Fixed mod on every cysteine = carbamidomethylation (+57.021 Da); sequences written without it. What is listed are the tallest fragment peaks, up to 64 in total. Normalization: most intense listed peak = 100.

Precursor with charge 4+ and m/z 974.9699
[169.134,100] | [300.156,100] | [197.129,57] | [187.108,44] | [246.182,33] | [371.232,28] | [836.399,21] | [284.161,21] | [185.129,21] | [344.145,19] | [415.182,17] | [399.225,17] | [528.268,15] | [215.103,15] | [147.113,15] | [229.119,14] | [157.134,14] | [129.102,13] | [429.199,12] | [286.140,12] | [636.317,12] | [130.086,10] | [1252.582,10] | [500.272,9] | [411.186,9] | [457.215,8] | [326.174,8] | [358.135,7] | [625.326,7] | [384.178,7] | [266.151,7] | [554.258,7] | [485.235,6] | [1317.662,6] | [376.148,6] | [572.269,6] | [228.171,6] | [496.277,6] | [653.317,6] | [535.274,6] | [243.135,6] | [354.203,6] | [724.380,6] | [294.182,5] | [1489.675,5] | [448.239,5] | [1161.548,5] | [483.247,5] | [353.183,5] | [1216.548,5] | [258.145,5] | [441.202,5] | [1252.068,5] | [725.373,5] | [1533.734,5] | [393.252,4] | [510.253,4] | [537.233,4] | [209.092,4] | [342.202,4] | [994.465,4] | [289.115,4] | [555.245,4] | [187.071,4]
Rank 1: LADVEPVPVSSNSVASDEIHTTDTDRPLDAETSSDVK
Confidence in the match: 0.99
Mods: none | Molecular formula: C162H262N44O67 | Mass error: +1.5 ppm | Cleavages seen: 18 of 36 | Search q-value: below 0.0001 | From protein: Cell division protein ZipA (zipA, B4EZR3) | Protein positions: 161-197 | Protein's organism: Proteus mirabilis | Order taken from the database: L1-A2, P8-V14, S16-I19, H20-D23, T24-D25, P27-D29, A30-E31, S34-D35
Explained peaks:
[169.134,100] ? | [300.156,100] b3 | [197.129,57] ? | [187.108,44] ? | [246.182,33] y2 | [371.232,28] ? | [836.399,21] y8 | [284.161,21] internal-PVS | [185.129,21] b2 | [344.145,19] internal-DVE | [415.182,17] internal-ADVE | [399.225,17] b4 | [528.268,15] b5 | [215.103,15] ? | [147.113,15] y1 | [229.119,14] ? | [157.134,14] a2 | [129.102,13] y1-H2O | [429.199,12] internal-LDAE | [286.140,12] internal-ADV | [636.317,12] y6 | [130.086,10] y1-NH3 | [1252.582,10] ? | [500.272,9] a5 | [411.186,9] ? | [457.215,8] ? | [326.174,8] internal-VEP | [358.135,7] ? | [625.326,7] b6 | [384.178,7] ? | [266.151,7] internal-PVS-H2O | [554.258,7] ? | [485.235,6] internal-PVSSN | [1317.662,6] y12 | [376.148,6] internal-SSNS | [572.269,6] y11-H2O^2+ | [228.171,6] y2-H2O | [496.277,6] ? | [653.317,6] ? | [535.274,6] y5 | [243.135,6] ? | [354.203,6] ? | [724.380,6] b7 | [294.182,5] internal-PVP | [1489.675,5] ? | [448.239,5] y4 | [1161.548,5] y11 | [483.247,5] ? | [353.183,5] ? | [1216.548,5] y22^2+ | [258.145,5] internal-SVA | [441.202,5] ? | [1252.068,5] y23^2+ | [725.373,5] ? | [1533.734,5] y14 | [393.252,4] internal-PVPV | [510.253,4] b5-H2O | [537.233,4] ? | [209.092,4] ? | [342.202,4] ? | [994.465,4] y18^2+ | [289.115,4] internal-SSN | [555.245,4] ? | [187.071,4] ?

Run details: The study covers Candida albicans and Proteus mirabilis HI4320. Proteins were proteolysed with trypsin. Run on Q Exactive HF.